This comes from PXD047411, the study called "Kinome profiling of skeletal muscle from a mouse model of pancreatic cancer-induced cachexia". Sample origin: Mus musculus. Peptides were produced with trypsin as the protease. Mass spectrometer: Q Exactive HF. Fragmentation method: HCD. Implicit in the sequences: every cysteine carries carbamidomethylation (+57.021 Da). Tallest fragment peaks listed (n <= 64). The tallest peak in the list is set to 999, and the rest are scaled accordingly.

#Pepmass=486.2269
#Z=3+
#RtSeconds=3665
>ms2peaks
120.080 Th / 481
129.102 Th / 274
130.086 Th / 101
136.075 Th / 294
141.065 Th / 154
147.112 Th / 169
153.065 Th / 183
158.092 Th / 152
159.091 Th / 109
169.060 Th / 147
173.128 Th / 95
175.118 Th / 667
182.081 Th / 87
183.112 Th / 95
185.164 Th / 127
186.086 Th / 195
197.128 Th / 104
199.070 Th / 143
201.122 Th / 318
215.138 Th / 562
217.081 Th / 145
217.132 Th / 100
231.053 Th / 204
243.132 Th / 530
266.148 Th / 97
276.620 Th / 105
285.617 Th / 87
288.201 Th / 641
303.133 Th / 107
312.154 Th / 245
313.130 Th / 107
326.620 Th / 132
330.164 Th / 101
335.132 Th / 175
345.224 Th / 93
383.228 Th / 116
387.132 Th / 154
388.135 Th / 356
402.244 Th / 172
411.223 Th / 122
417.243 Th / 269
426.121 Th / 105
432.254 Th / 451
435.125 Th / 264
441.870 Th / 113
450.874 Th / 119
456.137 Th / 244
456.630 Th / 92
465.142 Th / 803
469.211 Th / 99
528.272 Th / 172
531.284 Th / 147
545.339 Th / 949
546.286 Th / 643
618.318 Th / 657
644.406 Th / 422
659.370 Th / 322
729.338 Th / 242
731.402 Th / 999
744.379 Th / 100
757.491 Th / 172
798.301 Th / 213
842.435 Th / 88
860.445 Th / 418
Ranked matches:
1) ANLM[+15.9949]QAEIEELR, carrying an aluminium ion in place of three protons (+23.958 Da) at an undetermined site | 0.90
Source protein: Myosin-4 (Myh4, Q5SX39); Residues: 1682-1693
Peak annotations: a2 158.092, b2-NH3 169.060, y1 175.118, b2 186.086, y2 288.201, y3 417.243, y4-H2O 528.272, y4 546.286, y5 659.370, b7 798.301